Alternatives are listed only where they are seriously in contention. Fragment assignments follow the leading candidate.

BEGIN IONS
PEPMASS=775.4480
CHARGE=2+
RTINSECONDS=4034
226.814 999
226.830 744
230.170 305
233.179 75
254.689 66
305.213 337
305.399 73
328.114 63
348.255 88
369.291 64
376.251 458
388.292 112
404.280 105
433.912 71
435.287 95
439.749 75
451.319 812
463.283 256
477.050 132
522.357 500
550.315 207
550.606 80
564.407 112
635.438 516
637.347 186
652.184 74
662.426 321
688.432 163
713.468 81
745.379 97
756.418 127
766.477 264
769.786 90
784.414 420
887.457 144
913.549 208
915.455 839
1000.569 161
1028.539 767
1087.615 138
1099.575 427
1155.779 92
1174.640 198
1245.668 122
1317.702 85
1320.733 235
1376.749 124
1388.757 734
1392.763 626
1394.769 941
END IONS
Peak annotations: 451.32 = y1 +K[+304.2071]; 522.36 = y2 +A; 635.44 = y3 +L; 766.48 = y4 +M; 913.55 = y5 +F; 1087.62 = y7 +SS; 1174.64 = y8 +S; 376.25 = b1 +[+304.2071]-A; 463.28 = b2 +S; 550.32 = b3 +S; 637.35 = b4 +S; 784.41 = b5 +F; 915.46 = b6 +M; 1028.54 = b7 +L; 1099.58 = b8 +A; 348.26 = a1; 435.29 = a2; 756.42 = a5; 887.46 = a6; 305.21 = whole tag
Best match: [+304.2071]-ASSSFMLAK[+304.2071] - 99%
Intensity explained: 50%
Cleavages seen: 8 of 8
Measured neutral mass: 1548.881 Da

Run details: The proteins had been digested by trypsin. MS used: Orbitrap Fusion Lumos.